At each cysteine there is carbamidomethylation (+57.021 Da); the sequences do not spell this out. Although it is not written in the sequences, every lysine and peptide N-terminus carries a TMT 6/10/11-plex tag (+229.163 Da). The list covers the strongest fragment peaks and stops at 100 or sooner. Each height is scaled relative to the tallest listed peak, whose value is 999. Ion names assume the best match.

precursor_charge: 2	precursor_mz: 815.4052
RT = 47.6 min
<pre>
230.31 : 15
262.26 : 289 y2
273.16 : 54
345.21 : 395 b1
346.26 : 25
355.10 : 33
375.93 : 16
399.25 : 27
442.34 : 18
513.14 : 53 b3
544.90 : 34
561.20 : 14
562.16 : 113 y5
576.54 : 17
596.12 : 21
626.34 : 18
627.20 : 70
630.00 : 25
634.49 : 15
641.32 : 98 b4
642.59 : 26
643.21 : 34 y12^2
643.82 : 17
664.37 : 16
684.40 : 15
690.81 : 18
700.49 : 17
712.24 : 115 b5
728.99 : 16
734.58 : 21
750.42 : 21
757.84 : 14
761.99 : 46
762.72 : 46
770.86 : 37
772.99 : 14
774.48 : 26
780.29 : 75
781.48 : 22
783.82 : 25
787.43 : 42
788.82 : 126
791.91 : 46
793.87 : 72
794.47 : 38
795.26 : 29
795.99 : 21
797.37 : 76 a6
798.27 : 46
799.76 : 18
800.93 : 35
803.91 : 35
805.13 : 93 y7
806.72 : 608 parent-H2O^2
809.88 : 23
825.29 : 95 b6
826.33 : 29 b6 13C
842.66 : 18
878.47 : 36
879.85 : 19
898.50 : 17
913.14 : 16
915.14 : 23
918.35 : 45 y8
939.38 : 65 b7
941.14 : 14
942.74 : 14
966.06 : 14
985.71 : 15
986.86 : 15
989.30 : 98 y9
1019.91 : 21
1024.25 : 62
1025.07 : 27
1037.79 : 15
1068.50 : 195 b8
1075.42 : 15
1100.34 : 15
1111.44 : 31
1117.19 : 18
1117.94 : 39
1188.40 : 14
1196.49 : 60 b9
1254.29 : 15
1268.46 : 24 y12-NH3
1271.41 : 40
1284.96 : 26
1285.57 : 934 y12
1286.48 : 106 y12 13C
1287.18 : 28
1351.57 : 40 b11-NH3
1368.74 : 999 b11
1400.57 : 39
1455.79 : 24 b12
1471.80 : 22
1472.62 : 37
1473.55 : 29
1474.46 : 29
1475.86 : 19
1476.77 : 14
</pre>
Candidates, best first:
  DPAQALNEQGDSR | 99%
Mods: only the fixed ones; Chemical formula: C63[13C]4H109N20[15N]O26; Theoretical neutral mass: 1628.7957 Da; Cleavages seen: 10 of 12; Protein: WD repeat and FYVE domain-containing protein 3 (Wdfy3, Q6VNB8); Precursor neutral mass: 1628.796 Da; Order taken from the database: P2-A3, G10-D11

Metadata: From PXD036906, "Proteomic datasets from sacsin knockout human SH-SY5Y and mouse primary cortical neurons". This sample is of Mus musculus origin. Digestion was done with trypsin. Frag. method: CID. Fragment masses are of low resolution, good to about 0.5 m/z.